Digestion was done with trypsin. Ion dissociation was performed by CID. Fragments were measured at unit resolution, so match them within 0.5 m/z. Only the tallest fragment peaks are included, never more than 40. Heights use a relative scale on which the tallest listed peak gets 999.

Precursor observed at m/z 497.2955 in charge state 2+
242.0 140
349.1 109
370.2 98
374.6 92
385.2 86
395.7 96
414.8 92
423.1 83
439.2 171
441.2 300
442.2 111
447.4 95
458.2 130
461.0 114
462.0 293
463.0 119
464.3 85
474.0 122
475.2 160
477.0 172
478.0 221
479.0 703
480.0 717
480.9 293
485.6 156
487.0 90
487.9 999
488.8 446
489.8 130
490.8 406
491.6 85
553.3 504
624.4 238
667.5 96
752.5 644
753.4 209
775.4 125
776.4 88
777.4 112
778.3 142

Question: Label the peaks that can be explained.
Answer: y3 (385.2), y5 (553.3), y6 (624.4), y7 (752.5), b2 (242.0), b3 (370.2), b4 (441.2), y4-NH3 (439.2), b4-H2O (423.1), prec-H2O(2+) (487.9), b4 M+1 (442.2), y7 M+1 (753.4)

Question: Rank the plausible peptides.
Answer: LQQAPAPLR (prob. 0.95)

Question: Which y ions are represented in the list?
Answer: y3, y5, y6 and y7.

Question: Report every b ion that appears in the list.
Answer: b2, b3 and b4.

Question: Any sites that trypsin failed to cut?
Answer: None were missed.